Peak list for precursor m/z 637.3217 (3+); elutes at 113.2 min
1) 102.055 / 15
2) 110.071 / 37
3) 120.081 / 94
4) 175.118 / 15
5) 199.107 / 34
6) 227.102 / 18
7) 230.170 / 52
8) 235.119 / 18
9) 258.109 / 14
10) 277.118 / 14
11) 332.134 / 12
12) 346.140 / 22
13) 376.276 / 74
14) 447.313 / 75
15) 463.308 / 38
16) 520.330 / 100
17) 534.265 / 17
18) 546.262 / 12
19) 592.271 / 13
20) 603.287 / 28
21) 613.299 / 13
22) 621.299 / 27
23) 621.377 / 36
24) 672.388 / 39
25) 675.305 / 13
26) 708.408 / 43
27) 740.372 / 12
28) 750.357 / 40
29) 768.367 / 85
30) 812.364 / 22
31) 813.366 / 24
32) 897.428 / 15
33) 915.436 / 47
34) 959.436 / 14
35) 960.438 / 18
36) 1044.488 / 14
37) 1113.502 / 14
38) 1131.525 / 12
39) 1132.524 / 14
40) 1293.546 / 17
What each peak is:
102.055	E immonium
110.071	H immonium
120.081	F immonium
230.170	tag ion
235.119	b2
277.118	int. FE
332.134	b3-H2O
376.276	y1
463.308	y2
520.330	y3
534.265	b5
603.287	b6-H2O
621.299	b6
621.377	y4
708.408	y5
740.372	a7
750.357	b7-H2O
768.367	b7
897.428	b8-H2O
915.436	b8
1044.488	b9
1113.502	b10-H2O
Proposed peptides:
1) HPDLASFFESASTGSK[TMT6plex] (confidence 99%)
Formula: C82[13C]4H129N20[15N]O28 | Error: +0.6 ppm | Share of listed intensity explained: 68% | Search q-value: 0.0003 | Taxon: Felis catus

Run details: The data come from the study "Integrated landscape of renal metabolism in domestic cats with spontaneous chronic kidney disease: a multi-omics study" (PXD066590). Source organism: Felis catus. Enzyme: trypsin. Measured on Orbitrap Fusion Lumos.